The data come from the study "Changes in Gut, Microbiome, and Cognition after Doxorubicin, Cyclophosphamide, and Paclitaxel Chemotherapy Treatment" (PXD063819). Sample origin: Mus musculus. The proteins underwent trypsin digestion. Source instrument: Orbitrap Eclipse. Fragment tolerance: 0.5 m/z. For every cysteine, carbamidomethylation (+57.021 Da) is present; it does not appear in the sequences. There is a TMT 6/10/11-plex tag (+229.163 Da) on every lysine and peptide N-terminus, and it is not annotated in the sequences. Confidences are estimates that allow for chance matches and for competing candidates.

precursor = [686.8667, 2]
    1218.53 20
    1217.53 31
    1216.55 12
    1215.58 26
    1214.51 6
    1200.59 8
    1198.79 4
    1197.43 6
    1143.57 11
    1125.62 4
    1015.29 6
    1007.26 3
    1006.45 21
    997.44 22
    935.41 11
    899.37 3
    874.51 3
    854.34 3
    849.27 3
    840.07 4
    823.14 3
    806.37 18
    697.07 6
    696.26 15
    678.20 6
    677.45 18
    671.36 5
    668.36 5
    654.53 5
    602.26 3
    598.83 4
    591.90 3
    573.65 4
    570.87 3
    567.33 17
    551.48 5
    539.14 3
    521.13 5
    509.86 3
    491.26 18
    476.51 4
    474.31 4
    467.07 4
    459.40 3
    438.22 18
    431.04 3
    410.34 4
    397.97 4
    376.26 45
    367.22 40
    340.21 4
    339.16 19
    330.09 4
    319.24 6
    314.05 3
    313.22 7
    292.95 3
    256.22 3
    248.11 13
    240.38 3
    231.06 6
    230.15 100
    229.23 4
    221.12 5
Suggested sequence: HAEEWDK - confident, 99%
Chemical formula: C56[13C]8H95N13[15N]2O18
Calculated monoisotopic mass: 1371.7189 Da
Precursor mass error: -0.0 ppm
Explained intensity: 43%
Bonds covered: 6 of 6
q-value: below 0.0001
Source protein: Amine oxidase [flavin-containing] A (Maoa, Q64133)
Position in protein: 148-154
Organism: Mus musculus
Residues the ladder does not order: none
Annotated peaks: 376.26 is y1, 367.22 is b1, 997.44 is b6, 1006.45 is y6, 339.16 is a1, 806.37 is y4, 677.45 is y3, 491.26 is y2, 438.22 is b2, 567.33 is b3, 696.26 is b4, 935.41 is y5, 697.07 is b4 isotope, 668.36 is a4, 410.34 is a2, 474.31 is y2-17, 1007.26 is y6 isotope